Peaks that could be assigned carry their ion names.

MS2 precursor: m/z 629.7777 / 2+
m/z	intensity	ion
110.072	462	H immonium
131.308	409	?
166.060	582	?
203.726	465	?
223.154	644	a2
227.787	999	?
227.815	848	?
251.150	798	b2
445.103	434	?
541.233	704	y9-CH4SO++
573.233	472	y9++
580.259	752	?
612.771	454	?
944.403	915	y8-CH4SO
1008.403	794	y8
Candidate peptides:
* LHGNM[+15.9949]EQEER | weak

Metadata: The sample under study is from Mus musculus. The proteins underwent trypsin digestion. The instrument was Orbitrap Exploris 480, and the fragmentation method was HCD.